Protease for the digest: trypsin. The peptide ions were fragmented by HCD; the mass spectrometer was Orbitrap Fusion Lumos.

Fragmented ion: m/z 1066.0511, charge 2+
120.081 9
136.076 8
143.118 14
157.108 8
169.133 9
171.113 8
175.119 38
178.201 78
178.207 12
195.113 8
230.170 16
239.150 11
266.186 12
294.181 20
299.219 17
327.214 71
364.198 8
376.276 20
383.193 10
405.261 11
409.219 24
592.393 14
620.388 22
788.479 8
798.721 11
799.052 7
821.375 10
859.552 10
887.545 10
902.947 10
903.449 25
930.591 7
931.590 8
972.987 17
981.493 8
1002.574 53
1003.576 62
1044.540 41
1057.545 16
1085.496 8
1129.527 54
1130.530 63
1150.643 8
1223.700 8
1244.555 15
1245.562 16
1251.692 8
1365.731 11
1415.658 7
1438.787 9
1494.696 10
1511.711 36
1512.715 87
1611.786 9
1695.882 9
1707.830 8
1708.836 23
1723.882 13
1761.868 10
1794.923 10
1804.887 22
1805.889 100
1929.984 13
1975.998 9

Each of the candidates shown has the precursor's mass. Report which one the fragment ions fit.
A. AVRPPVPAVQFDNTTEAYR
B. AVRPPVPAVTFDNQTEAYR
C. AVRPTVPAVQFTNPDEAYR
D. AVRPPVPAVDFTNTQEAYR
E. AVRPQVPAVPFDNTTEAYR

Answer: D, AVRPPVPAVDFTNTQEAYR. A count of matched b and y ions gives 12 for A, 12 for B, 7 for C, 14 for D and 7 for E.

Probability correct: 99%
Fragment assignments:
120.08	immonium F
136.08	immonium Y
143.12	a2
157.11	y1-H2O
171.11	b2
175.12	y1
294.18	int PPV
299.22	a3
327.21	b3
383.19	int PAVD
409.22	y3
592.39	a6
620.39	b6
788.48	b8
859.55	a9
887.55	b9
902.95	y16++
1002.57	b10
1003.58	b10 13C
1057.55	parent-NH3++
1129.53	y9
1130.53	y9 13C
1244.56	y10
1245.56	y10 13C
1494.70	y13-NH3
1511.71	y13
1707.83	y15
1804.89	y16